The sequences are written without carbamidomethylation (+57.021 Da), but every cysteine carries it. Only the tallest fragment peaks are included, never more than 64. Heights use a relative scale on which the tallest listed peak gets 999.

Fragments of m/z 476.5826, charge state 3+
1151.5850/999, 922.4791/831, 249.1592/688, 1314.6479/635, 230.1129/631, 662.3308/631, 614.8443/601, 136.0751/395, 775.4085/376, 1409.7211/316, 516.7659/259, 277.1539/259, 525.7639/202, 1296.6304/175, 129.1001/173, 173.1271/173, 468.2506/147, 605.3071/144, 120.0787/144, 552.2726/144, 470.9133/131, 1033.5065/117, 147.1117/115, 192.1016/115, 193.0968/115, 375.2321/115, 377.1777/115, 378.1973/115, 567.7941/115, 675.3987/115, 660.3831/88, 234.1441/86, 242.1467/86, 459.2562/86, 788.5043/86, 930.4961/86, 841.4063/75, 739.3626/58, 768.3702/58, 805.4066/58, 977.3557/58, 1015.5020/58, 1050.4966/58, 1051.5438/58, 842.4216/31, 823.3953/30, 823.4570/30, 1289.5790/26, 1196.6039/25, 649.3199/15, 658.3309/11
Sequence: IYTQFIGHFSSK
Reliability: confident, 99%
Modifications: none; Calculated monoisotopic mass: 1426.7245 Da; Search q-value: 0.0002; Precursor neutral mass: 1426.726 Da; Order not shown by the fragments: F9-S10
Interpreted peaks:
- 120.08: imm F
- 136.08: imm Y
- 147.11: y1
- 230.11: int(TQ)
- 234.14: y2
- 249.16: a2
- 277.15: b2
- 378.20: b3
- 468.25: y4
- 470.91: precursor-NH3^3+
- 516.77: y9-H2O^2+
- 525.76: y9^2+
- 605.31: y5
- 649.32: y11-NH3^2+
- 662.33: y6
- 775.41: y7
- 922.48: y8
- 1033.51: y9-NH3
- 1151.59: y10
- 1296.63: y11-H2O
- 1314.65: y11

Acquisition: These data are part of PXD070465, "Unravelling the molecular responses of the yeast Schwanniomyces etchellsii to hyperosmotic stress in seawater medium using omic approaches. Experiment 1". Recorded for this sample: organism: Schwanniomyces etchellsii; strain: CECT 11406; material: yeast cells. Proteins were digested with trypsin. The spectra were recorded on TripleTOF 6600+.